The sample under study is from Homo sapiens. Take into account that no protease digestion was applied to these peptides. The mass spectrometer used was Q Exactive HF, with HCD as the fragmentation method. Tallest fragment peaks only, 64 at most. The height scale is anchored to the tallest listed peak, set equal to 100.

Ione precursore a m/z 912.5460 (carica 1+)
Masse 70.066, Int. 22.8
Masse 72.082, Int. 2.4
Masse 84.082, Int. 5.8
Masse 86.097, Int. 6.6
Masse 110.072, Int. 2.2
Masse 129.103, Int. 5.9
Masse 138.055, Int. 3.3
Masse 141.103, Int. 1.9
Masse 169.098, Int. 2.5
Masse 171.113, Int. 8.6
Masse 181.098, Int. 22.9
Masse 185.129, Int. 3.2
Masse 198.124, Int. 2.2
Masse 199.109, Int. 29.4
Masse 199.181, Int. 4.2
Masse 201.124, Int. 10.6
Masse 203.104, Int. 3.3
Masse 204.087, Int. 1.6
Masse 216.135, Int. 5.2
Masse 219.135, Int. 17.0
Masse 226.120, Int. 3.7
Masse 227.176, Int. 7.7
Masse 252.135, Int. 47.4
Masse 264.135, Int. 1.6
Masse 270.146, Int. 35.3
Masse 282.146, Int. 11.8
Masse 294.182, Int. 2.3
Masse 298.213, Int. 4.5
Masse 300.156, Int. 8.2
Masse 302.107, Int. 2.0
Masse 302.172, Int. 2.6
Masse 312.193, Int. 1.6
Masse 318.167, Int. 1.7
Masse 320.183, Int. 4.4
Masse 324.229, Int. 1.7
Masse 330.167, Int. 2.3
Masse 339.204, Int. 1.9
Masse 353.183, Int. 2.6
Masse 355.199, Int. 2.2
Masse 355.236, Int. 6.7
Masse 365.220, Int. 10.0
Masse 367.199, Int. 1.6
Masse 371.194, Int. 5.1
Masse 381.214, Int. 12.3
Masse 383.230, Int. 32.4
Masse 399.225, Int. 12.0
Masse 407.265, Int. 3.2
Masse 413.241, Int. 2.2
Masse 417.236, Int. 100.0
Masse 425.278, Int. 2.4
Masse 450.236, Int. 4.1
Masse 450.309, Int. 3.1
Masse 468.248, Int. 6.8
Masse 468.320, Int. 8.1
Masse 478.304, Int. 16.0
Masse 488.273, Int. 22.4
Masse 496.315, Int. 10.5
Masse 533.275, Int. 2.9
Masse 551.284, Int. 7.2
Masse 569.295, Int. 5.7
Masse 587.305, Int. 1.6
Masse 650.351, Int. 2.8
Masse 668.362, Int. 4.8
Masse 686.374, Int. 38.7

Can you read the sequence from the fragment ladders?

The precursor ion (m/z 912.5460, charge 1+) has a neutral mass of 911.539 Da.

y ladder (C-terminus first), start = water + proton (19.018):
y2 219.135: +200.117 = a gap that fits L/I + S, or T + V (order open)
y3 320.183: +101.048 = T
y4 417.236: +97.053 = P
y5 488.273: +71.037 = A
y7 686.374: +198.101 = a gap that fits P + T (order open)
Last y ion to MH+: 226.17 = a mass that would fit L/I + L/I

With a proton (1.007) as the starting point, the b ladder from the N-terminus reads:
b2 227.176: +226.169 = a mass that would fit L/I + L/I
b3 324.229: +97.053 = P
b4 425.278: +101.049 = T
b5 496.315: +71.037 = A

These steps get as far as [226.169]PTAPT[200.117], leaving the gaps open.

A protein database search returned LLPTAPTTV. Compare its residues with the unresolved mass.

LL accounts for the 226.169 gap (calc. 226.168).
TV accounts for the 200.117 gap (calc. 200.116).
Whole peptide: calculated 911.533 Da, measured 911.539.

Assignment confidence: 0.99
Matched peaks:
70.066 imm(P)
72.082 imm(V)
86.097 imm(L/I)
141.103 internal AP-CO
169.098 internal AP
171.113 internal PT-CO
181.098 internal PT-H2O
199.109 internal PT
199.181 a2
201.124 y2-H2O
203.104 internal TT
219.135 y2
227.176 b2
252.135 internal PTA-H2O
270.146 internal PTA
282.146 internal PTT-H2O
294.182 internal LPT-H2O
300.156 internal PTT
302.172 y3-H2O
312.193 internal LPT
320.183 y3
324.229 b3
367.199 internal PTAP
371.194 internal TAPT
383.230 internal LPTA
399.225 y4-H2O
407.265 b4-H2O
417.236 y4
425.278 b4
468.248 internal PTAPT
468.320 a5
478.304 b5-H2O
488.273 y5
496.315 b5
569.295 internal PTAPTT
668.362 y7-H2O
686.374 y7